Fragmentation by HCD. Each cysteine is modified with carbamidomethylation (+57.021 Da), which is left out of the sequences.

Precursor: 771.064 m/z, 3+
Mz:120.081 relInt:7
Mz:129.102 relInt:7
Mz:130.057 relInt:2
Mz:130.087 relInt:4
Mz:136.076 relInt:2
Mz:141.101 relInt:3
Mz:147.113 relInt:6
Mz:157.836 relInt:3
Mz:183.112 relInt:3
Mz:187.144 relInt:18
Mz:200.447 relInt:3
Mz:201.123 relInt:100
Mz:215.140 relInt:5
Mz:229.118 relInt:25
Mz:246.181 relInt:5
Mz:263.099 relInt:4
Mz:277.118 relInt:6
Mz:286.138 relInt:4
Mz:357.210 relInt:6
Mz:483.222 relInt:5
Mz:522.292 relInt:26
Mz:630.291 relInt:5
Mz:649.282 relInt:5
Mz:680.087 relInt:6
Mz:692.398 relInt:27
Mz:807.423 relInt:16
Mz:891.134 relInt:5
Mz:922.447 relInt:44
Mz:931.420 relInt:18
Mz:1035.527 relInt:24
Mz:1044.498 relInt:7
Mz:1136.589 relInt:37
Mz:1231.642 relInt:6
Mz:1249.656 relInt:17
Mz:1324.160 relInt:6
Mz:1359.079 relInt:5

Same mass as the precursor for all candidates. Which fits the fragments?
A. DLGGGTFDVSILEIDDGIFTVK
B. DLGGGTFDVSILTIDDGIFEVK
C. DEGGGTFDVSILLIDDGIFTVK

DLGGGTFDVSILTIDDGIFEVK, choice B. Counting the matched b and y ions gives 6 for A, 11 for B and 2 for C.

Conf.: high
Labelled peaks:
147.113,y1 +K
246.181,y2 +V
522.292,y4 +FE
692.398,y6 +GI
807.423,y7 +D
922.447,y8 +D
1035.527,y9 +I
1136.589,y10 +T
1249.656,y11 +L
229.118,b2 +DL
286.138,b3 +G
129.102,y1-H2O
130.087,y1-NH3
357.210,y3-H2O
1231.642,y11-H2O
483.222,b6-H2O
630.291,b7-H2O
931.420,b10-H2O
1044.498,b11-H2O
201.123,a2
187.144,internal-LT-CO
215.140,internal-LT
263.099,internal-FD
277.118,internal-FE
120.081,Imm-F